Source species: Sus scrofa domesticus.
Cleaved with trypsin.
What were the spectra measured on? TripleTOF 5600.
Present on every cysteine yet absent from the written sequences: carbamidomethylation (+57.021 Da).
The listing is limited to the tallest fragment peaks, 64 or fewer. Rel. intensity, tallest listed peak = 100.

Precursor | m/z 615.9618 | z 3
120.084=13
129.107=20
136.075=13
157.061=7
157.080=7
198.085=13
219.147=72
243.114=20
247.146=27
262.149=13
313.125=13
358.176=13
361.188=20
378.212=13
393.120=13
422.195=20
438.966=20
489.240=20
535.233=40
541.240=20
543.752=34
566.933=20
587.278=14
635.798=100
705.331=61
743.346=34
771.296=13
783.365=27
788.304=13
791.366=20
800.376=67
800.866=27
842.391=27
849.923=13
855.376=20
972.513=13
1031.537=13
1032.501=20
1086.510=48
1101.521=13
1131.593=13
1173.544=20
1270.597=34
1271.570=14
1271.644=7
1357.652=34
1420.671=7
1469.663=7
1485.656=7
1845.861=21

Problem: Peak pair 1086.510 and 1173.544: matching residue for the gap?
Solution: gap=87.034; residue=serine (S); residue mass=87.032

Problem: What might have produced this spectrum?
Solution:
#1 FVNQSPSPFHAVAECR | confident, 99%

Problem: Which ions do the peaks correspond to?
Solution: {"120.084": "Imm-F", "219.147": "a(2)", "247.146": "b(2)", "361.188": "b(3)", "489.240": "b(4)", "535.233": "y(4)", "543.752": "y(9)²⁺", "566.933": "y(15)³⁺", "587.278": "y(10)²⁺", "635.798": "y(11)²⁺", "705.331": "y(6)", "743.346": "y(13)²⁺", "791.366": "y(14)-H2O²⁺", "800.376": "y(14)²⁺", "842.391": "y(7)", "1086.510": "y(9)", "1173.544": "y(10)", "1270.597": "y(11)", "1357.652": "y(12)", "1845.861": "p"}